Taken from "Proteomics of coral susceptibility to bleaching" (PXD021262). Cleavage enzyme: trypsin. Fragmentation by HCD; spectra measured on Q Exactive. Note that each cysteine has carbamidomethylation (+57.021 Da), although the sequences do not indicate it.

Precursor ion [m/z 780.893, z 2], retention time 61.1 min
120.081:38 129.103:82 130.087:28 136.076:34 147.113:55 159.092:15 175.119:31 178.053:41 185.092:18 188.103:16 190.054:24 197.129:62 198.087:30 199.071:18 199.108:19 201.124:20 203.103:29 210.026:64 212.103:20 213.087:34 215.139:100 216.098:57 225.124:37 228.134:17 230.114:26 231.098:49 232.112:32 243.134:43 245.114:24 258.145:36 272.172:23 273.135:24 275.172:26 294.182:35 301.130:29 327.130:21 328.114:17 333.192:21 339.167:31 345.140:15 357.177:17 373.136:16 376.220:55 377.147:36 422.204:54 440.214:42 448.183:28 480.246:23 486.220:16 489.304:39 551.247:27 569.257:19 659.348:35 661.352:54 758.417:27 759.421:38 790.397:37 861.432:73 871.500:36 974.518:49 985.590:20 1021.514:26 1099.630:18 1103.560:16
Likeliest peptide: ELNTELAEGDITQK
Probability: 0.99
Next best: nothing close
Modified residues: none | Elemental formula: C65H109N17O27 | Calculated monoisotopic mass: 1559.7679 Da | Intensity explained: 42% | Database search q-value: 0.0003
Assigned peaks: 147.113: y1, 275.172: y2, 376.220: y3, 489.304: y4, 661.352: y6, 790.397: y7, 861.432: y8, 974.518: y9, 1103.560: y10, 243.134: b2, 357.177: b3, 129.103: y1-H2O, 130.087: y1-NH3, 258.145: y2-NH3, 225.124: b2-H2O, 339.167: b3-H2O, 440.214: b4-H2O, 569.257: b5-H2O, 215.139: a2, 327.130: NTE-H2O internal, 345.140: NTE internal, 373.136: AEGD internal